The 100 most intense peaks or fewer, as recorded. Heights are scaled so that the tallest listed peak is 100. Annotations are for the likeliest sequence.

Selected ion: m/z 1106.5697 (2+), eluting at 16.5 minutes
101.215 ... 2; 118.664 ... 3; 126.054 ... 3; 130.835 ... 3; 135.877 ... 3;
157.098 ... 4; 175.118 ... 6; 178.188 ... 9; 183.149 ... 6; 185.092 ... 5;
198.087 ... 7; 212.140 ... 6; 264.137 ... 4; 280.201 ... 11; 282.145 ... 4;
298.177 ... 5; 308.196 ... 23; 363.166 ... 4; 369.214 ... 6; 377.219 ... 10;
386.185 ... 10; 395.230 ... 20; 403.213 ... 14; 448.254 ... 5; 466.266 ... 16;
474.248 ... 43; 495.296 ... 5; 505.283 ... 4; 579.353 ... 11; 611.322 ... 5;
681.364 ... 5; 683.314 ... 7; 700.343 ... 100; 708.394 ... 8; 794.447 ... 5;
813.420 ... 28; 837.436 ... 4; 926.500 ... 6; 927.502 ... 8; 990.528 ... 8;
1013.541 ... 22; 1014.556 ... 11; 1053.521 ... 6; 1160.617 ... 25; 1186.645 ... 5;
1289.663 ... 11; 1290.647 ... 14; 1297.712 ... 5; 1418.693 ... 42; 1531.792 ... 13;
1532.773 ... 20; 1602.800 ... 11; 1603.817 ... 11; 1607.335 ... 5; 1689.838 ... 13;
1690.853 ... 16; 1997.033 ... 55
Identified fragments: 157.098 = internal SP-CO, 175.118 = y1, 185.092 = internal SP, 198.087 = b3-H2O, 282.145 = internal SPP, 298.177 = internal PIS, 308.196 = internal PPI, 369.214 = internal PISA, 386.185 = y3-NH3, 395.230 = internal SPPI, 403.213 = y3, 466.266 = internal PPISA, 474.248 = y4, 505.283 = b6-H2O, 579.353 = internal PPISAI, 681.364 = b8, 683.314 = y6-NH3, 700.343 = y6, 794.447 = b9, 813.420 = y7, 926.500 = y8, 990.528 = y18-NH3 2+, 1013.541 = y9, 1160.617 = y10, 1289.663 = y11, 1418.693 = y12, 1531.792 = y13, 1602.800 = y14, 1603.817 = y14 M+1, 1689.838 = y15, 1690.853 = y15 M+1, 1997.033 = y18
Matches:
  GASPPISAIEEFSIIPEAPMR, very strong
Molecular formula: C99H158N24O31S
Calculated mass: 2211.1246 Da
Precursor mass error: +0.1 ppm
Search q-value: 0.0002
Precursor neutral mass: 2211.125 Da

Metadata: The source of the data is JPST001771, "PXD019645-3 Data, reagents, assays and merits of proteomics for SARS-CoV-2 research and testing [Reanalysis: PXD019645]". Recorded for this sample: material: cells. Proteolytic enzyme: trypsin. The peptides were measured on Orbitrap Fusion Lumos.